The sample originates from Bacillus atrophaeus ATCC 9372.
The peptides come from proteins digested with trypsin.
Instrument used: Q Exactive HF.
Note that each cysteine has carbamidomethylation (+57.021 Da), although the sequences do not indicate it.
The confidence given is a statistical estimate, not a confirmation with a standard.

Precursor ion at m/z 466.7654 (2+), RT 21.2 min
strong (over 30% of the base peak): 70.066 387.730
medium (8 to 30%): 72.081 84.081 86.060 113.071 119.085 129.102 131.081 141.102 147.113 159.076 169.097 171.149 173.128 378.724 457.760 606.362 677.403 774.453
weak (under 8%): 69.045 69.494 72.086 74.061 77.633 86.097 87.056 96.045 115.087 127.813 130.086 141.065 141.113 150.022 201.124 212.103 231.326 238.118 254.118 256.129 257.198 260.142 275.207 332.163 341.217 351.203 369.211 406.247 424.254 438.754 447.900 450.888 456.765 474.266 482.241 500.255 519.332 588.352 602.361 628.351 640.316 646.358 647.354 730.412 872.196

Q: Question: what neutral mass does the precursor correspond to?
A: Taking the proton mass 1.00728 off the m/z and then multiplying by 2 gives 931.516 Da.

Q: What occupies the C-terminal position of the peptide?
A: Lysine, written K.

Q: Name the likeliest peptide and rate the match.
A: GTPASIMKK
Confidence: 0.99

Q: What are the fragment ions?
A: 387.730 = y(7)++, 70.066 = imm. P, 131.081 = a(2), 606.362 = y(5), 159.076 = b(2), 677.403 = y(6), 129.102 = y(1)-H2O, 774.453 = y(7), 169.097 = int. PA, 147.113 = y(1), 141.102 = int. PA-CO, 378.724 = y(7)-H2O++, 457.760 = precursor-H2O++, 84.081 = imm. K-NH3, 173.128 = int. SI-CO, 130.086 = y(1)-NH3, 369.211 = int. PASI, 256.129 = b(3), 260.142 = int. MK, 406.247 = y(3), 74.061 = imm. T, 275.207 = y(2), 628.351 = int. PASIMK, 238.118 = b(3)-H2O, 500.255 = int. PASIM, 519.332 = y(4), 86.097 = imm. L/I, 257.198 = y(2)-H2O, 588.352 = y(5)-H2O, 201.124 = int. SI, 332.163 = int. SIM, 640.316 = b(7)-H2O, 141.065 = b(2)-H2O

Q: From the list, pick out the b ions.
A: b2 and b3.